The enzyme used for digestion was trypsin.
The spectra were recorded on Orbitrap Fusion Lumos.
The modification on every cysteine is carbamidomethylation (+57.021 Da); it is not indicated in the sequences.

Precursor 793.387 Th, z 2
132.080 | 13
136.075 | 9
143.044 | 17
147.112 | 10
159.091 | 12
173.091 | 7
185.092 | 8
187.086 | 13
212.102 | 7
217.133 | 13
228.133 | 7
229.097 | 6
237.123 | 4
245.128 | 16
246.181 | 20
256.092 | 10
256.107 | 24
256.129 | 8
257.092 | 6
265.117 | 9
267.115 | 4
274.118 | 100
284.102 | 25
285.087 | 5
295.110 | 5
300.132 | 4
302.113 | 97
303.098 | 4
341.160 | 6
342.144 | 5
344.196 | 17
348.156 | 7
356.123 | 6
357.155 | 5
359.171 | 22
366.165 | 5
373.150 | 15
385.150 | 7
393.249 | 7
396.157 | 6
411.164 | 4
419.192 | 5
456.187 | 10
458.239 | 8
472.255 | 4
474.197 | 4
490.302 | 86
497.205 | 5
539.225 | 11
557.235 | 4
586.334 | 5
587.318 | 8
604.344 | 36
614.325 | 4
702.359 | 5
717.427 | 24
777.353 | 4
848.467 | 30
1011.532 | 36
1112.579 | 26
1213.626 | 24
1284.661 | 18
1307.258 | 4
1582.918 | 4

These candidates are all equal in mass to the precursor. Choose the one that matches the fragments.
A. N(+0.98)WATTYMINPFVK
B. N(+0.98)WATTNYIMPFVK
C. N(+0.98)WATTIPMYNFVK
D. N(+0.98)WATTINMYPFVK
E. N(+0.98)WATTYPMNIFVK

Answer: A
The b and y ion matches total 14 for A, 11 for B, 10 for C, 11 for D and 11 for E.

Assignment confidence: 0.95
Fragment assignments: 136.075: immonium Y; 147.112: y1; 159.091: immonium W; 173.091: int(AT); 212.102: int(NP); 217.133: int(PF-CO); 228.133: int(IN); 237.123: int(TY-CO); 245.128: int(PF); 246.181: y2; 265.117: int(TY); 267.115: int(YM-CO); 274.118: a2; 284.102: b2-H2O; 285.087: b2-NH3; 295.110: int(YM); 302.113: b2; 341.160: int(WAT-H2O); 344.196: int(PFV); 348.156: int(TTY-H2O); 356.123: b3-NH3; 359.171: int(WAT); 366.165: int(TTY); 373.150: b3; 393.249: y3; 396.157: int(TYM); 456.187: b4-H2O; 458.239: int(NPFV); 472.255: int(INPF); 474.197: b4; 490.302: y4; 497.205: int(TTYM); 557.235: b5-H2O; 587.318: y5-NH3; 604.344: y5; 717.427: y6; 848.467: y7; 1011.532: y8; 1112.579: y9; 1213.626: y10; 1284.661: y11